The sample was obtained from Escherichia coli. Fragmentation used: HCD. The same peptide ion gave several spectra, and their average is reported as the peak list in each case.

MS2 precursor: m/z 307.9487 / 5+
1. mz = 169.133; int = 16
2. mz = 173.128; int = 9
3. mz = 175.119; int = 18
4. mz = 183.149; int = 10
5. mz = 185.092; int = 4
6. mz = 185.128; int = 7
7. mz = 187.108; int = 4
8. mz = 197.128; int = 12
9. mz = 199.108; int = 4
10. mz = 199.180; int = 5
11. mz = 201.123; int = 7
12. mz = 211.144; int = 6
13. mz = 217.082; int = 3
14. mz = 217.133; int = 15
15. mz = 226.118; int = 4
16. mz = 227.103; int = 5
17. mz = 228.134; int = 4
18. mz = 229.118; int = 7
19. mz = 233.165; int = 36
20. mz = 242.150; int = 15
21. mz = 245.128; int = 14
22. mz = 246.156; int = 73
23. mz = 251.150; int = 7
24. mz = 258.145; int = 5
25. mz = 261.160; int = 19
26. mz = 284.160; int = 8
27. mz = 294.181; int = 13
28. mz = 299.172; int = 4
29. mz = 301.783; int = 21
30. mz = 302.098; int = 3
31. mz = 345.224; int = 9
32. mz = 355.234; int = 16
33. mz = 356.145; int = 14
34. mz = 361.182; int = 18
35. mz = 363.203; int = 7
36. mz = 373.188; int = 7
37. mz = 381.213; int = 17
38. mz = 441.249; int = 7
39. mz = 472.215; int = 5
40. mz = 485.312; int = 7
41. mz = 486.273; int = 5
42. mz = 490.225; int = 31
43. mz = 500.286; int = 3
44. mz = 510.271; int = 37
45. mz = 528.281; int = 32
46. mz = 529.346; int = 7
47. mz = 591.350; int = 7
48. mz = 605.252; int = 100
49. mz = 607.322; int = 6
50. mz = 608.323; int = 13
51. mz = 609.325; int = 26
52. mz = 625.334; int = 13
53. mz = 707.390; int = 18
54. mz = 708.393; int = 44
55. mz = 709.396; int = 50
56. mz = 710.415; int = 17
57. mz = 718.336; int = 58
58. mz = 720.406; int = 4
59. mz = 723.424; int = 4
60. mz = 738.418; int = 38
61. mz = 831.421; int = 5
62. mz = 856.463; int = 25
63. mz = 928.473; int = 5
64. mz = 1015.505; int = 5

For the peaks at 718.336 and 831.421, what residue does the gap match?
The peaks are 113.085 apart, matching leucine or isoleucine (L/I) with residue mass 113.084.

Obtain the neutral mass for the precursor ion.
Take the m/z, subtract 1.00728, multiply what remains by 5, and you get 1534.707 Da.

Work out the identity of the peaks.
605.252 -> y5 | 246.156 -> y2 | 718.336 -> y6 | 510.271 -> b5-H3PO4 | 490.225 -> y4 | 175.119 -> y1 | 361.182 -> y3 | 217.133 -> a2 | 245.128 -> b2 | 294.181 -> int PPV | 441.249 -> b4 | 607.322 -> b6-H3PO4 | 831.421 -> y7 | 928.473 -> y8 | 472.215 -> y4-H2O | 720.406 -> b7-H3PO4

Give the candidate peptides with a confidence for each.
FPPVS[+79.9663]PLLDEDAR (99%)